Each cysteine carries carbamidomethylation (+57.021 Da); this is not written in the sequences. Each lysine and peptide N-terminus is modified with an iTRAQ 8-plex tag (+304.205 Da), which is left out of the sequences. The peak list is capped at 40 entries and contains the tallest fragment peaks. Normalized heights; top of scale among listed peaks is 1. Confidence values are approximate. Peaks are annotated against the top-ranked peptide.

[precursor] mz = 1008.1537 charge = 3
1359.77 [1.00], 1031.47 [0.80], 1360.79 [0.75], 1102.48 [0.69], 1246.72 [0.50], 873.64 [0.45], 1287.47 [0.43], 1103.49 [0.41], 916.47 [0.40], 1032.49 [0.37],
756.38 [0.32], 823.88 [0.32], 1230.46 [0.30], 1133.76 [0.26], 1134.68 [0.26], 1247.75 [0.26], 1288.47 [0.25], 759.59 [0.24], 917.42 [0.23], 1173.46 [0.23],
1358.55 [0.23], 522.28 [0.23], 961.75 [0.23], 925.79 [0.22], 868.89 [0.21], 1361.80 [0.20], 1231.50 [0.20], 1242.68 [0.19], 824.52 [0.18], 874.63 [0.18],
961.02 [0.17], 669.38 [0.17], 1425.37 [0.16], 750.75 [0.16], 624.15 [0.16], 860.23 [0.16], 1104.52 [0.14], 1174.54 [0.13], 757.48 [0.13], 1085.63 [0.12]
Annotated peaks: y3 = 522.28, y4 = 669.38, y5 = 756.38, y6 = 916.47, y7 = 1031.47, y8 = 1102.48, y9 = 1173.46, y10 = 1230.46, y11 = 1287.47, y12 = 1358.55, b4 = 759.59, b5 = 873.64, b7 = 1133.76, b8 = 1246.72, b8 2+ = 624.15, b9 = 1359.77, b13 2+ = 868.89, b15 2+ = 925.79, b16 2+ = 961.02, y5 iso1 = 757.48, b5 iso1 = 874.63, y6 iso1 = 917.42, y7 iso1 = 1032.49, y8 iso1 = 1103.49, y9 iso1 = 1174.54, y10 iso1 = 1231.50, b8 iso1 = 1247.75, y11 iso1 = 1288.47, b9 iso1 = 1360.79
Potential peptides: {"VIEINPYLLGTM[+15.9949]AGGAADCSFW[+31.9898]ER": "85%"}
Calculated monoisotopic mass: 3021.4519 Da | Precursor mass error: -4.2 ppm | Matched intensity: 82% | Protein: Proteasome subunit beta type-5 (Psmb5, P28075) | Location: 93-116 | Stretches of unproven order: V1-I4, P6-Y7, G10-M12, W22-R24

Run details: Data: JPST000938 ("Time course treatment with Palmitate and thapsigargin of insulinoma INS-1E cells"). This one is from Rattus rattus. Sample conditions: material: INS-1E insulinoma cells; strain: INS-1E. The enzyme used for digestion was trypsin. Instrument: LTQ Orbitrap Velos; fragmentation: CID. Fragment tolerance: 0.5 m/z.